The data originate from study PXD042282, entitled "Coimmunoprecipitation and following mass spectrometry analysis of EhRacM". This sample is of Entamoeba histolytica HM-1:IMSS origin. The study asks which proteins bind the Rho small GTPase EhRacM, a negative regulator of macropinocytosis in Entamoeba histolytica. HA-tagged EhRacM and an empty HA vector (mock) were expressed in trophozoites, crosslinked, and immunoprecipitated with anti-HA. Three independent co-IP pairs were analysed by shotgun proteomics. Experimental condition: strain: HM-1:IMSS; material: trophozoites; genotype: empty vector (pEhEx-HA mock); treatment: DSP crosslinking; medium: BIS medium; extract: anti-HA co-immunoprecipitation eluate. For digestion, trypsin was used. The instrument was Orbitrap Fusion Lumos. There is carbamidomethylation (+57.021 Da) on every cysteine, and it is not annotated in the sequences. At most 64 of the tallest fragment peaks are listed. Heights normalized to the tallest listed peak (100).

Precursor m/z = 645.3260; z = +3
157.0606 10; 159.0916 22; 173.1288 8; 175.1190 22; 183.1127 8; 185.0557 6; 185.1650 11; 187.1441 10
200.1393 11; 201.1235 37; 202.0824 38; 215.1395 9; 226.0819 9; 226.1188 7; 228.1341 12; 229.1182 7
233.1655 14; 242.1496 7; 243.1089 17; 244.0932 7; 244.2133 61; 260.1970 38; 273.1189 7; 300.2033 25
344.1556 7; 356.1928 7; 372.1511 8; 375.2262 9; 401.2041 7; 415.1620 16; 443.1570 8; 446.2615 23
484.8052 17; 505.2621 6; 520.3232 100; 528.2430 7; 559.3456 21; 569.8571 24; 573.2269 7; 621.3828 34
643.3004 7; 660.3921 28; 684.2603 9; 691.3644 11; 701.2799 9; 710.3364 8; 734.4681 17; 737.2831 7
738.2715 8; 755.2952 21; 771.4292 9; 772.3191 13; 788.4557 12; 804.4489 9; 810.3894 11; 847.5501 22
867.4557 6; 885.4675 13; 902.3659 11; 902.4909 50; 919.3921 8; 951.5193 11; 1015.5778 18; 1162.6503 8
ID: SNAGNEQAFINQTIADIK (99%)
PTMs: none
Elemental formula: C82H132N24O30
Calculated monoisotopic mass: 1932.9541 Da
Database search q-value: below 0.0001
Measured neutral mass: 1932.956 Da
Peaks accounted for: b2-NH3 (185.0557); b2 (202.0824); int NAG (243.1089); y2 (260.1970); b3 (273.1189); int NQT (344.1556); int INQ (356.1928); int NEQ (372.1511); y3 (375.2262); int TIAD (401.2041); y4 (446.2615); y5 (559.3456); b6 (573.2269); y6 (660.3921); b7-NH3 (684.2603); b7 (701.2799); b8-NH3 (755.2952); y7-NH3 (771.4292); b8 (772.3191); y7 (788.4557); y8-NH3 (885.4675); b9-NH3 (902.3659); y8 (902.4909); b9 (919.3921); y9 (1015.5778); y10 (1162.6503)
Looks chimeric with: DLQNLQSWFISVDKDK [z=3] - b2 (229.1182); y4 (505.2621); y6 (691.3644); y7 (804.4489); y8 (951.5193)